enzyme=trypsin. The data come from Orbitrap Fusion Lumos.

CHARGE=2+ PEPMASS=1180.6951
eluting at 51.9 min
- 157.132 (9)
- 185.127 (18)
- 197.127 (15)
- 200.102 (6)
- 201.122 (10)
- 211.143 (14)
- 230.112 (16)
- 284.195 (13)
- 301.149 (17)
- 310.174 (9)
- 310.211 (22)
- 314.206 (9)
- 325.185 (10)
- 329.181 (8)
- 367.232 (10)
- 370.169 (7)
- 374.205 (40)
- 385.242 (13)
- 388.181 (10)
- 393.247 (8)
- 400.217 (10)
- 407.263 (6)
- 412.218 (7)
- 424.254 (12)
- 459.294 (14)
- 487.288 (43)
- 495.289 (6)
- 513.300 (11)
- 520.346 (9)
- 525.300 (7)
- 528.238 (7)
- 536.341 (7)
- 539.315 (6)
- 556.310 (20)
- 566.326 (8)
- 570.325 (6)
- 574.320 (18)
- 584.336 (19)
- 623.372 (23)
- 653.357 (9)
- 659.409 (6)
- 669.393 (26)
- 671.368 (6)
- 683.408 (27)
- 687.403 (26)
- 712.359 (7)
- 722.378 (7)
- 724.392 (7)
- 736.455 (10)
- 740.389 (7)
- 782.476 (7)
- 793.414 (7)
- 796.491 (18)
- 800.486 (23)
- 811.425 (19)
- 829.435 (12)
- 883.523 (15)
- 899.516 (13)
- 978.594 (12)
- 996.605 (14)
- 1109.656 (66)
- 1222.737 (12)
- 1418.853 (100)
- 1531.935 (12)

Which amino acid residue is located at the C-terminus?
K = lysine.

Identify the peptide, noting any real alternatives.
ALVTQASSAIPVIPLYISLLYK
P(correct): 90%

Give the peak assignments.
y12 1418.853
y9 1109.656
int(IPLY) 487.288
int(PLY) 374.205
int(PVIPLY) 683.408
int(PLYISL) 687.403
y5 623.372
int(IPV) 310.211
b9-H2O 811.425
b6 584.336
b2 185.127
int(PLYIS) 574.320
int(TQA) 301.149
int(TQ) 230.112
int(PV) 197.127
int(IP) 211.143
b4 385.242
y7 899.516
b3 284.195
y13 1531.935
y10 1222.737
b9 829.435
b5 513.300
int(VTQA) 400.217
b4-H2O 367.232
int(VT) 201.122
y6 736.455
int(TQAS) 388.181
a2 157.132
b7-H2O 653.357
y2 310.174
int(PVIPL) 520.346
int(LVT) 314.206
b6-H2O 566.326
int(VTQ) 329.181
b8-H2O 740.389
y4 536.341
b7 671.368
int(QA) 200.102
b5-H2O 495.289
int(PVIP) 407.263

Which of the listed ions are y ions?
y2, y4, y5, y6, y7, y9, y10, y12 and y13.

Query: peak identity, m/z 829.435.
The ion b9 accounts for m/z 829.435: the first 9 residues (ALVTQASSA), charge 1+.

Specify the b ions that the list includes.
b2, b3, b4, b5, b6, b7 and b9.